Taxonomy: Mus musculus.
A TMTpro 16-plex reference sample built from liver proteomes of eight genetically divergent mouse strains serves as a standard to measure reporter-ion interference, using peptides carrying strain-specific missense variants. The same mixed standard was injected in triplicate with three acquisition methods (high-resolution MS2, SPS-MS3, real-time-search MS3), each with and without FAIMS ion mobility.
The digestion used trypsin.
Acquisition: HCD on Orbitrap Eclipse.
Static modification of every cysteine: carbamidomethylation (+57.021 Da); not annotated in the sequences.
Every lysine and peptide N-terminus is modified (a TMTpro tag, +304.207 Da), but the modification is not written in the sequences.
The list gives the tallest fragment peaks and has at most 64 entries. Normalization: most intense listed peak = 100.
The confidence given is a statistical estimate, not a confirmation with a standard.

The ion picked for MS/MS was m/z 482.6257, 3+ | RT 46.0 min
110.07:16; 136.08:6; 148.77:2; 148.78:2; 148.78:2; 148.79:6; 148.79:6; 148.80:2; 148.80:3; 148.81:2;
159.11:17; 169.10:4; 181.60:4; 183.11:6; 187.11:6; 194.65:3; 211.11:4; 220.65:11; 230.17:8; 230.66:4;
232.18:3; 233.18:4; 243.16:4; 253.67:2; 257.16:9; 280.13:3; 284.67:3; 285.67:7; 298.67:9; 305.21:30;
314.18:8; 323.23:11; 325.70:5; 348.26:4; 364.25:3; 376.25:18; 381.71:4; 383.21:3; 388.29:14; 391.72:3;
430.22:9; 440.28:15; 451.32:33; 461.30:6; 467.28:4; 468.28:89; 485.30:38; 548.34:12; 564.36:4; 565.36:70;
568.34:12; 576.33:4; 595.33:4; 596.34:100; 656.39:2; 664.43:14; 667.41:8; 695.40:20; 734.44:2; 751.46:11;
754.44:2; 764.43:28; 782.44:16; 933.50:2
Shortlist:
#1 YQVSVNK | 99%
PTMs: only the fixed ones
Precursor mass error: +1.2 ppm
Cleavages seen: 6 of 6
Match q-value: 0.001
Organism: Mus musculus
Order taken from the database: none
Peak assignments:
110.07:16 [none]; 136.08:6 [Imm-Y]; 148.77:2 [none]; 148.78:2 [none]; 148.78:2 [none]; 148.79:6 [none]; 148.79:6 [none]; 148.80:2 [none]; 148.80:3 [none]; 148.81:2 [none];
159.11:17 [int. VS-CO]; 169.10:4 [int. VS-H2O]; 181.60:4 [none]; 183.11:6 [none]; 187.11:6 [int. VS]; 194.65:3 [none]; 211.11:4 [none]; 220.65:11 [none]; 230.17:8 [none]; 230.66:4 [none];
232.18:3 [none]; 233.18:4 [none]; 243.16:4 [none]; 253.67:2 [none]; 257.16:9 [none]; 280.13:3 [none]; 284.67:3 [none]; 285.67:7 [none]; 298.67:9 [none]; 305.21:30 [cleaved tag];
314.18:8 [none]; 323.23:11 [none]; 325.70:5 [none]; 348.26:4 [none]; 364.25:3 [none]; 376.25:18 [none]; 381.71:4 [none]; 383.21:3 [none]; 388.29:14 [none]; 391.72:3 [none];
430.22:9 [none]; 440.28:15 [a1]; 451.32:33 [y1]; 461.30:6 [none]; 467.28:4 [none]; 468.28:89 [b1]; 485.30:38 [none]; 548.34:12 [y2-NH3]; 564.36:4 [none]; 565.36:70 [y2];
568.34:12 [a2]; 576.33:4 [none]; 595.33:4 [none]; 596.34:100 [b2]; 656.39:2 [none]; 664.43:14 [y3]; 667.41:8 [a3]; 695.40:20 [b3]; 734.44:2 [y4-NH3]; 751.46:11 [y4];
754.44:2 [a4]; 764.43:28 [b4-H2O]; 782.44:16 [b4]; 933.50:2 [none]